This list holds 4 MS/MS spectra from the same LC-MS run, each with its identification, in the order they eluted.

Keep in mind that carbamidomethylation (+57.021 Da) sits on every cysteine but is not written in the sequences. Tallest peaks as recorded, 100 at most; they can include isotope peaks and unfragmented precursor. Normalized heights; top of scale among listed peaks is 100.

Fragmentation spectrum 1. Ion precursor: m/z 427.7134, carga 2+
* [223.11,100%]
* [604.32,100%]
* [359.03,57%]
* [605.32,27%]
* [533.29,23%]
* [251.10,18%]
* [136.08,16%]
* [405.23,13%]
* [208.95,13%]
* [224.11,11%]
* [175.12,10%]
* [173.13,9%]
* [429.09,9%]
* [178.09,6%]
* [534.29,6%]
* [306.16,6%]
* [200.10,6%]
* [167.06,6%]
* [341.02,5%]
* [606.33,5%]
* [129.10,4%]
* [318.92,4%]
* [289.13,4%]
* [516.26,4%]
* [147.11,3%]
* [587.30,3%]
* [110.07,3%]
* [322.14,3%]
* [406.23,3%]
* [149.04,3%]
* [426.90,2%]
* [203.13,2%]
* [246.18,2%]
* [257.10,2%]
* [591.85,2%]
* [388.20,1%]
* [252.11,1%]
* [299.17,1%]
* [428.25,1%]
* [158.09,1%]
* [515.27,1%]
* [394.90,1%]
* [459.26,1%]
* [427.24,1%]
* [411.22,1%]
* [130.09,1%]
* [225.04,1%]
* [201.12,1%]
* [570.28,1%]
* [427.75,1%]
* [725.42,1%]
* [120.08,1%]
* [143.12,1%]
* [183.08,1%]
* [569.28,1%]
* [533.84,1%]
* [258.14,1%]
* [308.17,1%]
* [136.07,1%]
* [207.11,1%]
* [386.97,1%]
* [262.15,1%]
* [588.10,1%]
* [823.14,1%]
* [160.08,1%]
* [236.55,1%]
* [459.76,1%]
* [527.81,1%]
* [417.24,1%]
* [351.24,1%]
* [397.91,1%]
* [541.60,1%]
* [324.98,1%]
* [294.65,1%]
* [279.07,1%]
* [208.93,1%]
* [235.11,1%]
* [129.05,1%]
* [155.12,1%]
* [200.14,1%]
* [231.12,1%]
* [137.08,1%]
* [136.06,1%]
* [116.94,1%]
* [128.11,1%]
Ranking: {"SYAQVMR": "99%"}
Chemical formula: C36H59N11O11S
Monoisotopic mass: 853.4116 Da
Backbone bonds with an ion: 5 of 6
Source protein: Thioredoxin reductase 2, mitochondrial (TXNRD2, Q9NNW7)
Peak assignments: 136.08 [immonium Y], 137.08 [immonium Y iso1], 158.09 [y1-NH3], 175.12 [y1], 200.10 [int. AQ], 207.11 [int. YA-CO], 223.11 [a2], 224.11 [a2 iso1], 231.12 [int. VM], 235.11 [int. YA], 251.10 [b2], 252.11 [b2 iso1], 289.13 [y2-NH3], 299.17 [int. AQV], 306.16 [y2], 322.14 [b3], 388.20 [y3-NH3], 405.23 [y3], 406.23 [y3 iso1], 515.27 [y4-H2O], 516.26 [y4-NH3], 533.29 [y4], 534.29 [y4 iso1], 604.32 [y5], 605.32 [y5 iso1], 606.33 [y5 iso2]

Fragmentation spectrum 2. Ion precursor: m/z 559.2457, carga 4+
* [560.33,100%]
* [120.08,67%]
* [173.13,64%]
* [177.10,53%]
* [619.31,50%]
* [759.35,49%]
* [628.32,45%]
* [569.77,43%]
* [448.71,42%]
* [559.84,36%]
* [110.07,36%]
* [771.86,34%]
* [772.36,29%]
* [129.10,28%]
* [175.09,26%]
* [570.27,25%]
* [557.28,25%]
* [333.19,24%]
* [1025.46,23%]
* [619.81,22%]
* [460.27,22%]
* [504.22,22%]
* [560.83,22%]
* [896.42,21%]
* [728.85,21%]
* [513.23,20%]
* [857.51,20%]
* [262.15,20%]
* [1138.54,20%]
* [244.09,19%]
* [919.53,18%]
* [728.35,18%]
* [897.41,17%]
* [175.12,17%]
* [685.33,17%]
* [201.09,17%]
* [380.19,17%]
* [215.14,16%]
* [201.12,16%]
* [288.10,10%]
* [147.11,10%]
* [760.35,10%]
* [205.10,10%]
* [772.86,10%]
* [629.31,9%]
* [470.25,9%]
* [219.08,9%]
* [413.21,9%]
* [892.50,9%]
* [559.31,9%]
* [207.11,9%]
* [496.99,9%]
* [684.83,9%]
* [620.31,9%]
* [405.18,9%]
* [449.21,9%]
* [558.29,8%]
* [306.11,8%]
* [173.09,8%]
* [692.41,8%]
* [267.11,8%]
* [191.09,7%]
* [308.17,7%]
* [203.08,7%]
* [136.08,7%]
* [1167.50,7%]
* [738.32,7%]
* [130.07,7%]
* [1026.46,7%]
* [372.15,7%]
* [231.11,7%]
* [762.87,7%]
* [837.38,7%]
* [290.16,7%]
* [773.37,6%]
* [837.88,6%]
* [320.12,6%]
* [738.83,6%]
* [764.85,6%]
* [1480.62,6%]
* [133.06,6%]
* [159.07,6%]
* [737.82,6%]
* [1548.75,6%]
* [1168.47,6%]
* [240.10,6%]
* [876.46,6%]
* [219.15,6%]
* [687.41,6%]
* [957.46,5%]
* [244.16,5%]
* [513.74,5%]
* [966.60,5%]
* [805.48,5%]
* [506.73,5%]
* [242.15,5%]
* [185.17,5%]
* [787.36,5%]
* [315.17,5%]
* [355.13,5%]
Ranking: {"[+42.0106]-FDQQMSSMVIEHMASHGTR": "90%"}
Chemical formula: C92H144N28O31S3
Monoisotopic mass: 2232.9714 Da
Backbone bonds with an ion: 14 of 18
Source protein: Thioredoxin reductase 2, mitochondrial (TXNRD2, Q9NNW7)
Peak assignments: 110.07 [immonium H], 120.08 [immonium F], 159.07 [int. AS], 175.09 [int. MA-CO], 175.12 [y1], 191.09 [int. MS-CO], 203.08 [int. MA], 219.08 [int. MS], 231.11 [int. MV], 244.09 [int. DQ], 267.11 [int. EH], 288.10 [int. MSS-H2O], 306.11 [int. MSS], 333.19 [y3], 372.15 [int. DQQ], 380.19 [y7 2+], 405.18 [a3], 413.21 [y11 3+], 448.71 [y8 2+], 449.21 [y8 2+ iso1], 470.25 [y4], 504.22 [y9-H2O 2+], 513.23 [y9 2+], 513.74 [y9 2+ iso1], 557.28 [y5], 558.29 [y5 iso1], 569.77 [y10 2+], 570.27 [y10 2+ iso1], 619.31 [y11 2+], 619.81 [y11 2+ iso1], 620.31 [y11 2+ iso2], 628.32 [y6], 629.31 [y6 iso1], 684.83 [y12 2+], 728.35 [y13 2+], 728.85 [y13 2+ iso1], 738.32 [b12 2+], 738.83 [b12 2+ iso1], 759.35 [y7], 760.35 [y7 iso1], 771.86 [y14 2+], 772.36 [y14 2+ iso1], 772.86 [y14 2+ iso2], 837.38 [y15 2+], 837.88 [y15 2+ iso1], 896.42 [y8], 1025.46 [y9], 1026.46 [y9 iso1], 1138.54 [y10]

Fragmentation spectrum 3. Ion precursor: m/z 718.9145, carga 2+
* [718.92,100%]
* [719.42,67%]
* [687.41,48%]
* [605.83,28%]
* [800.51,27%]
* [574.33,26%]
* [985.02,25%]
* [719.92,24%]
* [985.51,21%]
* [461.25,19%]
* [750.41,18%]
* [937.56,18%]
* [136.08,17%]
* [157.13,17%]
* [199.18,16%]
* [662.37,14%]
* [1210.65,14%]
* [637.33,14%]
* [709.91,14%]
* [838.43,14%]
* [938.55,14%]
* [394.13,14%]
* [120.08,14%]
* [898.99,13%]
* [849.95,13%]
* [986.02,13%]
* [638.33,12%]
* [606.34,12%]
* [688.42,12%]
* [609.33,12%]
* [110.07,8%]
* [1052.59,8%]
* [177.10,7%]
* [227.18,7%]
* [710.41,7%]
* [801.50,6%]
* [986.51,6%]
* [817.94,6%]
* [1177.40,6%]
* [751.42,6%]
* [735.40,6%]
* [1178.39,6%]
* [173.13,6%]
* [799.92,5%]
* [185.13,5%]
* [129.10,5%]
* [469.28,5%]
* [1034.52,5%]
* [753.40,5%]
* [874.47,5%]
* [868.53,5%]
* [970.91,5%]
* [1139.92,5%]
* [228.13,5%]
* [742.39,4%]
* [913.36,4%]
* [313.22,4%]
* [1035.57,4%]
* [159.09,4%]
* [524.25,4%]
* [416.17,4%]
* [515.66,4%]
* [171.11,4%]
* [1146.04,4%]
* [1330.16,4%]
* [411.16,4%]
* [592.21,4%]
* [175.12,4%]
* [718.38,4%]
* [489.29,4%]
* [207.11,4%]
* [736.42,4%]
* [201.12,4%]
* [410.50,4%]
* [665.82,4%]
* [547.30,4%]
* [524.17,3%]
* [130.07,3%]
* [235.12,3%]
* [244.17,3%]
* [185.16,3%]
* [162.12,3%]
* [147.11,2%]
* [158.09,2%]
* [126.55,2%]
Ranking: {"LLSADHIIIATGGR": "99%"}
Chemical formula: C63H109N19O19
Monoisotopic mass: 1435.8147 Da
Backbone bonds with an ion: 9 of 13
Source protein: Thioredoxin reductase 2, mitochondrial (TXNRD2, Q9NNW7)
Peak assignments: 110.07 [immonium H], 157.13 [int. IA-CO], 158.09 [y1-NH3], 173.13 [int. LS-CO], 175.12 [y1], 185.13 [int. IA], 199.18 [a2], 201.12 [int. LS], 227.18 [b2], 411.16 [int. SADH], 461.25 [y5], 469.28 [y9 2+], 574.33 [y6], 605.83 [y12 2+], 606.34 [y12 2+ iso1], 609.33 [a6], 637.33 [b6], 662.37 [y13 2+], 687.41 [y7], 688.42 [y7 iso1], 709.91 [precursor-H2O 2+], 710.41 [precursor-H2O 2+ iso1], 718.92 [precursor 2+], 719.42 [precursor 2+ iso1], 719.92 [precursor 2+ iso2], 750.41 [b7], 751.42 [b7 iso1], 937.56 [y9], 1035.57 [y10-NH3], 1052.59 [y10], 1210.65 [y12]

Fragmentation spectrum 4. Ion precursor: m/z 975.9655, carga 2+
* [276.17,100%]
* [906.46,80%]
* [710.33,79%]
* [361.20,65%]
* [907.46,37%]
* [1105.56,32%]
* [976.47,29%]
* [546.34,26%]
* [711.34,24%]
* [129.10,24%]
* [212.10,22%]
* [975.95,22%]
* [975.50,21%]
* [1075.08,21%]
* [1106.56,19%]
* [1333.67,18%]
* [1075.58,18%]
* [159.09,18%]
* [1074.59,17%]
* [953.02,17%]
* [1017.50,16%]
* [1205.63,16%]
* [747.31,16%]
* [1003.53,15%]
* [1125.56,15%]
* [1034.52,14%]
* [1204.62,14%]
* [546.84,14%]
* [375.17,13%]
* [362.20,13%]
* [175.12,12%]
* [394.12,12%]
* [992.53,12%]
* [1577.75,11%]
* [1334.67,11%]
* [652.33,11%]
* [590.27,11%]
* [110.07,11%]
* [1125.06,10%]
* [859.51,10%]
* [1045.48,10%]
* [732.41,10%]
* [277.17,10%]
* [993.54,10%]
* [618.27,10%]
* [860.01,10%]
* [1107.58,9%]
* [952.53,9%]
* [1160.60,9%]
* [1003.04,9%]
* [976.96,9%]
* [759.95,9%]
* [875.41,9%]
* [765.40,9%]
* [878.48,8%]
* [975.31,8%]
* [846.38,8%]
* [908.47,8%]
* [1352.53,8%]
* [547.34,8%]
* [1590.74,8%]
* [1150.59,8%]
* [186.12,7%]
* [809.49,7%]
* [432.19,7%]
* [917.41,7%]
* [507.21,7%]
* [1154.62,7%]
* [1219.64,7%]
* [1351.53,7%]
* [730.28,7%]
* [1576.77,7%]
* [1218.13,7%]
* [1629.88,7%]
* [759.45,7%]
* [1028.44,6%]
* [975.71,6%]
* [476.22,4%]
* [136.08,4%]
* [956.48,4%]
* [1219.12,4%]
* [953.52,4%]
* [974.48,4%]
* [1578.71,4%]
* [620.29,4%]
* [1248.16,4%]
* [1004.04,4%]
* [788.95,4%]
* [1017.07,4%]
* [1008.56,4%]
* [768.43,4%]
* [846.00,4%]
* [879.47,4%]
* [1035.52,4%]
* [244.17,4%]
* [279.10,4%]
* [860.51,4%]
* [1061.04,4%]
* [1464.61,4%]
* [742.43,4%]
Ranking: {"PNYGWEVAQPVPHDWR": "99%"}
Chemical formula: C91H123N25O24
Monoisotopic mass: 1949.9173 Da
Backbone bonds with an ion: 12 of 15
Source protein: Thioredoxin reductase 2, mitochondrial (TXNRD2, Q9NNW7)
Peak assignments: 110.07 [immonium H], 136.08 [immonium Y], 159.09 [immonium W], 175.12 [y1], 212.10 [b2], 361.20 [y2], 362.20 [y2 iso1], 375.17 [b3], 432.19 [b4], 476.22 [y3], 590.27 [a5], 618.27 [b5], 710.33 [y5], 711.34 [y5 iso1], 730.28 [b6-NH3], 747.31 [b6], 846.38 [b7], 906.46 [y7], 907.46 [y7 iso1], 908.47 [y7 iso2], 917.41 [b8], 1017.50 [y8-NH3], 1028.44 [b9-NH3], 1034.52 [y8], 1045.48 [b9], 1105.56 [y9], 1106.56 [y9 iso1], 1204.62 [y10], 1205.63 [y10 iso1], 1333.67 [y11], 1334.67 [y11 iso1], 1576.77 [y13], 1590.74 [b14]

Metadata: The sample analysed here came from Homo sapiens. Frag. method: HCD.